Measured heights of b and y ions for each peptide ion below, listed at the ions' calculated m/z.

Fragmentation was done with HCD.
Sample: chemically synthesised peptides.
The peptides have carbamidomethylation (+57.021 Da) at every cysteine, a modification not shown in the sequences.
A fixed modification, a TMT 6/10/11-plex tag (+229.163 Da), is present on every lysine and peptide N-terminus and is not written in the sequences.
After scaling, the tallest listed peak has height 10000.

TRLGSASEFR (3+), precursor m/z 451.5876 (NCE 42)
175.119 : 6699 = y1
244.163 : 2000 = b2++
322.187 : 10000 = y2
329.216 : 400 = b4++
331.218 : 1200 = b1
372.732 : 700 = b5++
408.250 : 1100 = b6++
451.230 : 900 = y3
451.766 : 2500 = b7++
511.773 : 200 = y9++
516.288 : 2300 = b8++
538.262 : 2800 = y4
589.822 : 400 = b9++
609.299 : 1400 = y5
696.331 : 900 = y6
744.457 : 100 = b5
753.353 : 1801 = y7
815.494 : 100 = b6
866.437 : 700 = y8
902.526 : 200 = b7
1031.568 : 100 = b8

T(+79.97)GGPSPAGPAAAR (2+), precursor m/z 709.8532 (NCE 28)
175.119 : 2800 = y1
246.156 : 1100 = y2
317.193 : 800 = y3
388.230 : 200 = y4
411.184 : 10000 = b1
468.206 : 1100 = b2
485.283 : 1200 = y5
525.227 : 3000 = b3
542.305 : 2400 = y6
613.342 : 400 = y7
797.426 : 300 = y9
877.402 : 1500 = b7
894.479 : 2700 = y10
934.423 : 600 = b8
951.501 : 1400 = y11
1008.522 : 7202 = y12
1102.513 : 600 = b10
1173.550 : 600 = b11
1244.587 : 500 = b12

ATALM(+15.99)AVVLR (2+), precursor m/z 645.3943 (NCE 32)
175.119 : 10000 = y1
288.203 : 1000 = y2
301.207 : 4900 = b1
387.271 : 700 = y3
402.255 : 2600 = b2
473.292 : 3899 = b3
486.340 : 600 = y4
557.377 : 2200 = y5
586.376 : 4800 = b4

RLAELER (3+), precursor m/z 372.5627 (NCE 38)
175.119 : 10000 = y1
193.639 : 3601 = b1++
209.126 : 200 = y3++
250.181 : 400 = b2++
285.700 : 900 = b3++
304.162 : 2800 = y2
350.221 : 8501 = b4++
386.271 : 400 = b1
406.763 : 1500 = b5++
417.246 : 4500 = y3
471.285 : 1100 = b6++
546.288 : 2400 = y4
570.393 : 200 = b3
617.325 : 1801 = y5
699.435 : 600 = b4
730.409 : 900 = y6
812.519 : 100 = b5

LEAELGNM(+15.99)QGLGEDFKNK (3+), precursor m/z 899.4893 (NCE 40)
343.254 : 4199 = b1
376.276 : 2800 = y1
424.292 : 600 = y3++
472.297 : 6699 = b2
490.319 : 2800 = y2
497.826 : 5498 = y4++
543.334 : 3799 = b3
555.340 : 1100 = y5++
619.861 : 400 = y6++
648.372 : 1300 = y7++
672.377 : 10000 = b4
704.914 : 600 = y8++
733.424 : 1200 = y9++
785.461 : 3701 = b5
797.454 : 500 = y10++
842.482 : 3301 = b6
847.577 : 900 = y3
956.525 : 3401 = b7
994.645 : 1600 = y4
1103.560 : 200 = b8
1109.672 : 800 = y5
1295.736 : 1600 = y7
1408.820 : 300 = y8
1465.842 : 700 = y9
1593.900 : 100 = y10

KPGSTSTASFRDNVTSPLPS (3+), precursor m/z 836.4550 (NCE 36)
203.103 : 10000 = y2
294.218 : 500 = b1++
316.187 : 100 = y3
413.239 : 100 = y4
414.771 : 100 = b4++
465.295 : 200 = b5++
508.811 : 200 = b6++
559.335 : 300 = b7++
587.428 : 2800 = b1
594.853 : 200 = b8++
638.369 : 300 = b9++
711.903 : 100 = b10++
847.467 : 500 = b12++
904.489 : 300 = b13++
954.023 : 400 = b14++
1004.547 : 600 = b15++
1048.063 : 1899 = b16++
1096.589 : 400 = b17++
1153.131 : 1200 = b18++

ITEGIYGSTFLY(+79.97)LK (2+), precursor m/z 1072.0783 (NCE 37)
343.254 : 5801 = b1
376.276 : 10000 = y1
444.302 : 1801 = b2
489.360 : 3401 = y2
573.345 : 3301 = b3
630.366 : 5298 = b4
732.389 : 1600 = y3
743.450 : 3701 = b5
845.474 : 1000 = y4
906.513 : 1600 = b6
963.535 : 800 = b7
992.542 : 900 = y5
1050.567 : 1000 = b8
1093.590 : 500 = y6
1151.615 : 700 = b9
1237.643 : 800 = y8
1298.683 : 600 = b10
1400.706 : 500 = y9
1411.767 : 400 = b11

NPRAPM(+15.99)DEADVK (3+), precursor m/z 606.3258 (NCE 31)
299.187 : 1300 = b3++
334.706 : 1100 = b4++
344.213 : 2500 = b1
376.276 : 2900 = y1
453.243 : 200 = y6++
456.750 : 400 = b6++
475.344 : 7700 = y2
514.263 : 10000 = b7++
575.287 : 1100 = y8++
578.785 : 1600 = b8++
590.371 : 2200 = y3
610.805 : 300 = y9++
614.303 : 600 = b9++
661.408 : 2800 = y4
671.817 : 7598 = b10++
721.351 : 800 = b11++
737.382 : 2400 = y11++
790.451 : 8101 = y5
905.478 : 900 = y6
1149.566 : 400 = y8

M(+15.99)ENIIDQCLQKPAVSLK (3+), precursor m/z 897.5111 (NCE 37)
376.276 : 4099 = y1
377.206 : 700 = b1
422.279 : 200 = y6++
489.360 : 1300 = y2
506.248 : 400 = b2
576.392 : 3401 = y3
600.908 : 1700 = y7++
620.291 : 500 = b3
664.937 : 1000 = y8++
675.460 : 1100 = y4
721.479 : 700 = y9++
733.375 : 1100 = b4
746.497 : 700 = y5
801.494 : 700 = y10++
843.550 : 10000 = y6
846.459 : 700 = b5
865.524 : 3000 = y11++
923.037 : 700 = y12++
924.492 : 800 = b11++
961.486 : 600 = b6
979.579 : 700 = y13++
1036.121 : 300 = y14++
1089.545 : 200 = b7
1093.143 : 300 = y15++
1157.664 : 400 = y16++
1200.808 : 500 = y7
1249.575 : 100 = b8
1328.867 : 200 = y8

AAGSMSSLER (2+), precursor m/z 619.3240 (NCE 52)
175.119 : 10000 = y1
301.207 : 4299 = b1
304.162 : 900 = y2
372.244 : 2400 = b2
417.246 : 400 = y3
429.266 : 3201 = b3
504.278 : 400 = y4
516.298 : 7402 = b4
591.310 : 200 = y5
647.338 : 2500 = b5
734.370 : 1700 = b6
809.382 : 200 = y7
821.402 : 300 = b7